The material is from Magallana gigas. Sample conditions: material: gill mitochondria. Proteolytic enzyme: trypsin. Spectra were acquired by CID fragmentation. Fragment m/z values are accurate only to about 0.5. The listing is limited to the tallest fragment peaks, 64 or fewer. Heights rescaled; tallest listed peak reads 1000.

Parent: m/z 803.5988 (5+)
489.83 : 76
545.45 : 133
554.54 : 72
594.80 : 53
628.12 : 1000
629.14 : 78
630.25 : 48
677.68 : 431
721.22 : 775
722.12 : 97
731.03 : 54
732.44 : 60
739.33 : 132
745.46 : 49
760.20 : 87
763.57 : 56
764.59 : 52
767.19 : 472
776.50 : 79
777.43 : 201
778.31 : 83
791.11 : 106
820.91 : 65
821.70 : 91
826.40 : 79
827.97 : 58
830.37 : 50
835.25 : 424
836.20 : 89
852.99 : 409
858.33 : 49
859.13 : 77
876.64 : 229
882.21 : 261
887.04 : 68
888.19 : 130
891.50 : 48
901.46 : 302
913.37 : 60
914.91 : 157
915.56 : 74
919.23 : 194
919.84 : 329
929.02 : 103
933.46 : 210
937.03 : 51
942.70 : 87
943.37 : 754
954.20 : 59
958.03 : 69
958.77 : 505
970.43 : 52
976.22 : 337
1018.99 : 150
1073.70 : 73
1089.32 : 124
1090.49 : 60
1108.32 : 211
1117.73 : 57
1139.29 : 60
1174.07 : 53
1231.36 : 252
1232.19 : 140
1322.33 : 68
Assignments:
- 489.83: y8²⁺
- 554.54: y9²⁺
- 628.12: y10²⁺
- 677.68: y11²⁺
- 721.22: y12²⁺
- 777.43: y13²⁺
- 835.25: y14²⁺
- 891.50: y15²⁺
- 791.11: y20³⁺
- 919.23: y24³⁺
- 976.22: y26³⁺
- 830.37: b8
- 1089.32: b10
- 1073.70: b20²⁺
- 1231.36: b23²⁺
- 933.46: a9
- 545.45: b10²⁺ or y9-H2O²⁺
- 1090.49: b10 13C
Possible identities:
#1 AITQGDEDMQVAEAGQPFKESLDLSVFEPDHINVKR, probable
Calculated monoisotopic mass: 4012.9477 Da
Precursor error: +2.5 ppm
Intensity explained: 42%
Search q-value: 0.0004
Observed mass: 4012.958 Da
Stretches of unproven order: A1-D8, M9-Q10, V11-A12, E13-Q16, P17-E20, P29-R36